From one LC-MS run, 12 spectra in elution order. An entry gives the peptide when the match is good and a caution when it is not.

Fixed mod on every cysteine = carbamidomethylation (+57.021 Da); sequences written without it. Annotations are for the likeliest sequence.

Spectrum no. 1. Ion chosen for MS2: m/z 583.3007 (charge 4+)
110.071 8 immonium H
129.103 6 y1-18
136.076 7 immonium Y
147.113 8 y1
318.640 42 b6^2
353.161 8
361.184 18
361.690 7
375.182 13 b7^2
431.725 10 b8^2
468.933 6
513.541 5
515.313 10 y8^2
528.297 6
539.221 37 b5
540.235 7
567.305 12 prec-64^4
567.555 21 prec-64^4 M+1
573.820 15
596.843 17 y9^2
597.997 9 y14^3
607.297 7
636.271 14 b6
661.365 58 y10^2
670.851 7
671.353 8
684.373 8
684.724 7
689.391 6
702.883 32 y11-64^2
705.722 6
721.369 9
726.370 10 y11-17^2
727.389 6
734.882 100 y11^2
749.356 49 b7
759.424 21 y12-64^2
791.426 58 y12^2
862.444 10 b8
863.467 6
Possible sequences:
- SQHGEPLLM[Oxidation]EYSRQELLRK [almost certain]

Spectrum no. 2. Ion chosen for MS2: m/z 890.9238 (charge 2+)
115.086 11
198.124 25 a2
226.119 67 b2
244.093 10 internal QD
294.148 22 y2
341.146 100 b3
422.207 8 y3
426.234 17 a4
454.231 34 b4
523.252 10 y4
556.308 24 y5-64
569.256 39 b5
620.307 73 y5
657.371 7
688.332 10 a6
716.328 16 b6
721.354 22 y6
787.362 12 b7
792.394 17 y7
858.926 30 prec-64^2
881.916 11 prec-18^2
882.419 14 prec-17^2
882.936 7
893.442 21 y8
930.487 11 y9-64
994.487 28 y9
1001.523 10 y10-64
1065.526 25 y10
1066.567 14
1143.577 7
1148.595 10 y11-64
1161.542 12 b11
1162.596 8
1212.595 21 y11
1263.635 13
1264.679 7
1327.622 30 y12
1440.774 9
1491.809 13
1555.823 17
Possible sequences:
- PQDIDFATTATPTQM[Oxidation]K [almost certain]

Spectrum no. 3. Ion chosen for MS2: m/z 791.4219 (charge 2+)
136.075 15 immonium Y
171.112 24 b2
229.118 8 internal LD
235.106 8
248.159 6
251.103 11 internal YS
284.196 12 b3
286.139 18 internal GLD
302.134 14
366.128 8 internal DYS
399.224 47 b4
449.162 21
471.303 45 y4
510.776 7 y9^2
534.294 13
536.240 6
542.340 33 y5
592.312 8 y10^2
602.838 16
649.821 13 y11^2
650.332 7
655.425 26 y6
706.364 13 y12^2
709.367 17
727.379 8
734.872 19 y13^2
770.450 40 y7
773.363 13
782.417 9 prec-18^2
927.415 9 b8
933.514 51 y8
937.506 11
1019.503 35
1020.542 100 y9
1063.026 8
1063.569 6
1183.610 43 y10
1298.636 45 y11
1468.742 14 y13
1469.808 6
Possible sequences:
- LGLDYSYDLAPRAK [almost certain]

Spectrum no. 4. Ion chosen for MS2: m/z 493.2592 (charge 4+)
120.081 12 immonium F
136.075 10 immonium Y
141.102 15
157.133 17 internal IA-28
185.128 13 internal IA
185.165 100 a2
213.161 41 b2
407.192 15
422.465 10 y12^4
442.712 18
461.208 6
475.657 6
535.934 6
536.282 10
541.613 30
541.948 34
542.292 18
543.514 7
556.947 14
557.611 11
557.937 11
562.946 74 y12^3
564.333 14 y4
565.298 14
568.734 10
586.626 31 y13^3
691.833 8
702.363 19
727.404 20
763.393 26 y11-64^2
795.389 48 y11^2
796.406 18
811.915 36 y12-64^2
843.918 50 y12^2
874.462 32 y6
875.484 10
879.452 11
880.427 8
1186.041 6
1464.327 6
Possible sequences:
- VIAPWRM[Oxidation]PEFYNRFK [highly likely]

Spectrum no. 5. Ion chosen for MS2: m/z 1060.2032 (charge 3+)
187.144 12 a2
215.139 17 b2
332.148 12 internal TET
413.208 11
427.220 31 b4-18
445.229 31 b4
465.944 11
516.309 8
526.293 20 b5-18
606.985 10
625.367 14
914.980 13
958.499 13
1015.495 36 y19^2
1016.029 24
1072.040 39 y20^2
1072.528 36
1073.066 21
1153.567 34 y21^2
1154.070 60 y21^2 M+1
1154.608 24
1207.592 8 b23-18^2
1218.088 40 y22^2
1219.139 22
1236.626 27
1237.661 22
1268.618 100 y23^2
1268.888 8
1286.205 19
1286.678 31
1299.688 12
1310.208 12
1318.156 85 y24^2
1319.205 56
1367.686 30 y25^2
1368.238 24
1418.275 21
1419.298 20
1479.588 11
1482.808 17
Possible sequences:
- LTETVVTEYLNSGNANEAVNGVREM[Oxidation]RAPK [highly likely]

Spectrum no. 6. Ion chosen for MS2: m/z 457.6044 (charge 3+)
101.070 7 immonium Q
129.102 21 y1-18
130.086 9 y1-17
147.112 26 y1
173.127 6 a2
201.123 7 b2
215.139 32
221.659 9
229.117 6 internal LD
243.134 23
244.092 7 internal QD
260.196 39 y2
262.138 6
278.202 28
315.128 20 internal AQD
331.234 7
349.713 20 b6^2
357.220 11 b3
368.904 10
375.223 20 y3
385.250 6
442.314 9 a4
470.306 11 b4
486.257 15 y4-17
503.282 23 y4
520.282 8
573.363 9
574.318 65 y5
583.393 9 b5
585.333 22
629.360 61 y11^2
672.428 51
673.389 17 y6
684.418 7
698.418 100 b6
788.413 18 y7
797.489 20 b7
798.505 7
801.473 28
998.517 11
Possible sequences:
- LSRILDVAQDLK [almost certain]

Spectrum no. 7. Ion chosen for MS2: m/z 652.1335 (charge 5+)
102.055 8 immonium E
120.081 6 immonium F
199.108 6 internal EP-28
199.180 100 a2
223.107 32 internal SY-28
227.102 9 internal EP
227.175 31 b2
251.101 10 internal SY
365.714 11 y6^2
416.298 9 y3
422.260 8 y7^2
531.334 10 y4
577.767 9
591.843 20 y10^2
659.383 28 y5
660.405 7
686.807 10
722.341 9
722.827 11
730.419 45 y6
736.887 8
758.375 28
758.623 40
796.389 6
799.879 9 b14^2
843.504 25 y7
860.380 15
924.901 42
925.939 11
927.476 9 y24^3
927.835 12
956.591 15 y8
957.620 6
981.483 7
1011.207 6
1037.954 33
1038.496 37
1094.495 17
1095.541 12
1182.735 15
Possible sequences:
- LISYSYM[Oxidation]VRGGHFAAFEEPELLAQDIRK [highly likely]

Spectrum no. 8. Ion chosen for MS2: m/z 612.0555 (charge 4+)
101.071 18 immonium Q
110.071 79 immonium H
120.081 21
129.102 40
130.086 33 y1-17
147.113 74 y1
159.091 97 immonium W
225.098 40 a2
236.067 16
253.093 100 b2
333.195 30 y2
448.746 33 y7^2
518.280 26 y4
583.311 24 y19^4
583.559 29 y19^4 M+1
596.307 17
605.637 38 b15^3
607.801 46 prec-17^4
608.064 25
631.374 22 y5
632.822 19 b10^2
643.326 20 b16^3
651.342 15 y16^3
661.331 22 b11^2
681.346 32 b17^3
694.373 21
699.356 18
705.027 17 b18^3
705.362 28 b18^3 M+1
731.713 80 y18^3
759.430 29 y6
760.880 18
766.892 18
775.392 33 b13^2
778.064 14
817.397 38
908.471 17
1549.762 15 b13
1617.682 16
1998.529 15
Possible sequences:
- DHLQLREAWDGLDHQINAWK [highly likely]

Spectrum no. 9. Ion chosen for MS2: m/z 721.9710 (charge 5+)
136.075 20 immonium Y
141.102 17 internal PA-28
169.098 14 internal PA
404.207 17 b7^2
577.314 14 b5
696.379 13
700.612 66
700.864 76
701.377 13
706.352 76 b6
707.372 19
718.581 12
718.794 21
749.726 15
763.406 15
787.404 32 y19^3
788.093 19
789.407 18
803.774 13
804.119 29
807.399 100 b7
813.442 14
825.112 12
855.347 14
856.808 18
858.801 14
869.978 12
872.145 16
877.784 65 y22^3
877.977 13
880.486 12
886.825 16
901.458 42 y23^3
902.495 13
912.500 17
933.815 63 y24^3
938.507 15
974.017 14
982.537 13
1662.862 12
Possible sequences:
- SRGIYETPAGTILYHAHLDIEAFTM[Oxidation]DREVRK [about even]

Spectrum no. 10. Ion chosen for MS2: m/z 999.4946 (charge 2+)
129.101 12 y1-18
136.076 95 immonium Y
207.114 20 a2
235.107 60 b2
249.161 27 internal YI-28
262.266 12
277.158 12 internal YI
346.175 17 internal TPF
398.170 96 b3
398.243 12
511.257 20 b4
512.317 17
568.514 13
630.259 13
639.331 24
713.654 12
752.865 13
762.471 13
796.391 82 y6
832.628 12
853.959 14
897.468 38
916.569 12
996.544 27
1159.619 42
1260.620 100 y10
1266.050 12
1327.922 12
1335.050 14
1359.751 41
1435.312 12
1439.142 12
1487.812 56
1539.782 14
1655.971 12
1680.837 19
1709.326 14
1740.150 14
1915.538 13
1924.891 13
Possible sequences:
- YAYIQVTYVTPFFEEK [highly likely]

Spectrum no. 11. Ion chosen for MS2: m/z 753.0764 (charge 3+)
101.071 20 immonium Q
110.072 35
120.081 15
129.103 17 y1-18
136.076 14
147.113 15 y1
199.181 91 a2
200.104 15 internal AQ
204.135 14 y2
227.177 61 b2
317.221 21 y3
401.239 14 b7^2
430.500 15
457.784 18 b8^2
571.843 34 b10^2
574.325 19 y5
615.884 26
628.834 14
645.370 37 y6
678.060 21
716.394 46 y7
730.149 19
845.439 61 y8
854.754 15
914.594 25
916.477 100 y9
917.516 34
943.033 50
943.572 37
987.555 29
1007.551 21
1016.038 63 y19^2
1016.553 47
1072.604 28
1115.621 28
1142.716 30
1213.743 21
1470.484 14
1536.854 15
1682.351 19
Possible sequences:
- LLGTLRM[Oxidation]LIDAQAEAAEQLGK [almost certain]

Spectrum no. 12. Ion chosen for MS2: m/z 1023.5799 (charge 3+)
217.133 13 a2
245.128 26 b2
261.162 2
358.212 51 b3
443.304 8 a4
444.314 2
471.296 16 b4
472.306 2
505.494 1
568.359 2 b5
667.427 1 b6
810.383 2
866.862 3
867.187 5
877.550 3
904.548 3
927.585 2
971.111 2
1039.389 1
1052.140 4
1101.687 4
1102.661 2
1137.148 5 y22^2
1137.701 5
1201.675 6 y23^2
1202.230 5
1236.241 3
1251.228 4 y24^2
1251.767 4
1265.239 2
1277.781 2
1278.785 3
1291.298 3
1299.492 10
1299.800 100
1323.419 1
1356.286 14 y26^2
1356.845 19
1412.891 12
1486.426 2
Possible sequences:
- PFLLPVEAVYSVPGRGTVVTGTLERGILK [about even]

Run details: Sampled organism(s): Homo sapiens. For digestion, trypsin was used. Fragmentation | HCD.